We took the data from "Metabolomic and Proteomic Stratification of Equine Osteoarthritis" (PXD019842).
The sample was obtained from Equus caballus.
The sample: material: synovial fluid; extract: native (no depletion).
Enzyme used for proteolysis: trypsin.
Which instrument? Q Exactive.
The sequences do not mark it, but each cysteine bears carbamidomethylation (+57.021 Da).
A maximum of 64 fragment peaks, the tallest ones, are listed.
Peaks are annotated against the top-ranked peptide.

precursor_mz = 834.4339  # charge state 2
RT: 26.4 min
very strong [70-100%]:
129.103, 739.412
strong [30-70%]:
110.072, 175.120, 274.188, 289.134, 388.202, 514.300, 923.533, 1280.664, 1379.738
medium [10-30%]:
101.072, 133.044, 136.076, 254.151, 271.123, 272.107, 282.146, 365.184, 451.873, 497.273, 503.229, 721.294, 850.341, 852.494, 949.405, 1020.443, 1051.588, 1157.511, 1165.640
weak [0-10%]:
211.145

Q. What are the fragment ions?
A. 101.07 (imm Q) | 133.04 (a1) | 175.12 (y1) | 211.15 (internal LP) | 271.12 (b2-H2O) | 272.11 (b2-NH3) | 289.13 (b2) | 388.20 (b3) | 497.27 (y4-NH3) | 503.23 (b4) | 514.30 (y4) | 739.41 (y6) | 852.49 (y7) | 923.53 (y8) | 1051.59 (y9) | 1165.64 (y10) | 1280.66 (y11) | 1379.74 (y12)

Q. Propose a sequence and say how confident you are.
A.
  CKVN[Deamidated]NQALPQPIER: very high, 99%